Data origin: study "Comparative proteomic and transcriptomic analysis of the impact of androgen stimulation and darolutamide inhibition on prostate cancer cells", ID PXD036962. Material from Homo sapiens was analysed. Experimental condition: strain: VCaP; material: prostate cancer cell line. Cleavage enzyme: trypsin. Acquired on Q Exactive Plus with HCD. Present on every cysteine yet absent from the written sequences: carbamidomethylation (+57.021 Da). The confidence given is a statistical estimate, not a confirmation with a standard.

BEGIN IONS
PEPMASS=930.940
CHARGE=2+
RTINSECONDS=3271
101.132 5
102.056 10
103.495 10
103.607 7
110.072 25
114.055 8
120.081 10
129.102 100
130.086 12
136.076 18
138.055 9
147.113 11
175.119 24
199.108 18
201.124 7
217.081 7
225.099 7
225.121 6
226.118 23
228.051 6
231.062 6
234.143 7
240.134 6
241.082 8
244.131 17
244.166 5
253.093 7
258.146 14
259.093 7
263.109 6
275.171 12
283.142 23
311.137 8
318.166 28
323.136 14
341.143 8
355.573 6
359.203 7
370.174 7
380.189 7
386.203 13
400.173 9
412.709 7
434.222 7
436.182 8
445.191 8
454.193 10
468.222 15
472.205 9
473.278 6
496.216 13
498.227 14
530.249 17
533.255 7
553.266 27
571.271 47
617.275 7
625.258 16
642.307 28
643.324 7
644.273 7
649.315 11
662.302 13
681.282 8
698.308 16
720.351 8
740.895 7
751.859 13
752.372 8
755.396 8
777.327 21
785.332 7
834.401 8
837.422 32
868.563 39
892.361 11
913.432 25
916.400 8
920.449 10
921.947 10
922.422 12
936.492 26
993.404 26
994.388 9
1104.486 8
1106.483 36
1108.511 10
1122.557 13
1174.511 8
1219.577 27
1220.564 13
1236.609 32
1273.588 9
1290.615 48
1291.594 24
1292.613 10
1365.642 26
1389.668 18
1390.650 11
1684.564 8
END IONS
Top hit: (ac)-ADDKVAILTDDEEEQK - 99%
Chemical formula: C77H125N19O34
Monoisotopic mass: 1859.8636 Da
Share of listed intensity explained: 39%
Cleavages seen: 12 of 15
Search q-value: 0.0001
From protein: Major facilitator superfamily domain-containing protein 6 (MFSD6, Q6ZSS7)
Location: 2-17
Order taken from the database: D2-K4
Fragment annotation: y1 (147.113), y2 (275.171), y4 (533.255), y5 (662.302), y6 (777.327), y7 (892.361), y8 (993.404), y9 (1106.483), y10 (1219.577), y11 (1290.615), y12 (1389.668), b1 (114.055), b4 (472.205), b5 (571.271), b6 (642.307), b7 (755.396), y1-H2O (129.102), y1-NH3 (130.086), y2-NH3 (258.146), y3-H2O (386.203), y11-NH3 (1273.588), b4-H2O (454.193), b5-H2O (553.266), b14-NH3^2+ (785.332), parent-H2O^2+ (921.947), parent-NH3^2+ (922.422), internal LTDD (445.191), imm. E (102.056)